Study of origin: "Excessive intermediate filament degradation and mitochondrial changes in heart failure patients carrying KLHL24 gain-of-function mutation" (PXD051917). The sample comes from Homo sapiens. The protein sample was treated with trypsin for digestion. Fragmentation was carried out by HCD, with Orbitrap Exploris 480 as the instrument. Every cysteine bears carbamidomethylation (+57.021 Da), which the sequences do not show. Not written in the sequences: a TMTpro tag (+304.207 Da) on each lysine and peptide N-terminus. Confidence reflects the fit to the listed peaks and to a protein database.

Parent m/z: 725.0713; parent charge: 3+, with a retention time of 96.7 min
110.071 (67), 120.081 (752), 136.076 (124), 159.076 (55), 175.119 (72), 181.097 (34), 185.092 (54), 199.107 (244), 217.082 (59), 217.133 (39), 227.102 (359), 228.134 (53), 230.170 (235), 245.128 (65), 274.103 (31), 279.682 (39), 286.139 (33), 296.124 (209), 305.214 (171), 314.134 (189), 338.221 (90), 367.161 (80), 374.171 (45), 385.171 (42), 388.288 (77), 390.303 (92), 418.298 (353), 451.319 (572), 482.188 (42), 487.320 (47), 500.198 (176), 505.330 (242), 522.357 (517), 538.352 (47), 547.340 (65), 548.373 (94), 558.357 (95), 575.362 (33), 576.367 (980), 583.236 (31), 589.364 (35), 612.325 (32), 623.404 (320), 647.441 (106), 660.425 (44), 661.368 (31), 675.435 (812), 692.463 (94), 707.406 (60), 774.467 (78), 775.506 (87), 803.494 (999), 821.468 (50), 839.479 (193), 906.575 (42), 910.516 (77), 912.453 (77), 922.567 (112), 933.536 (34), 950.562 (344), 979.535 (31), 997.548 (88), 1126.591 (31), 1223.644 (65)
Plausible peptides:
* ISAVQFPESADTTAK 99%
PTMs: only the fixed ones | Monoisotopic mass: 2172.1923 Da | Explained intensity: 84% | Protein: cGMP-inhibited 3',5'-cyclic phosphodiesterase 3A (PDE3A, Q14432) | Location: 542-556 | Residues the ladder does not order: D11-T12
Fragment annotation: {"Imm-F": 120.081, "int. SA": 159.076, "int. PE-CO": 199.107, "int. ES": 217.082, "int. FP-CO": 217.133, "int. PE": 227.102, "int. VQ": 228.134, "int. FP": 245.128, "int. SAD": 274.103, "int. PES-H2O": 296.124, "cleaved tag": 305.214, "int. PES": 314.134, "int. FPE": 374.171, "int. PESA": 385.171, "a1": 390.303, "b1": 418.298, "y1": 451.319, "b2-H2O": 487.320, "int. PESAD": 500.198, "b2": 505.330, "y2": 522.357, "a3": 548.373, "b3-H2O": 558.357, "b3": 576.367, "y9(2+)": 612.325, "y3": 623.404, "a4": 647.441, "b4": 675.435, "b5": 803.494, "y5-H2O": 821.468, "y5": 839.479, "y6": 910.516, "a6": 922.567, "b6-NH3": 933.536, "b6": 950.562, "y7-H2O": 979.535, "y7": 997.548, "y8": 1126.591, "y9": 1223.644}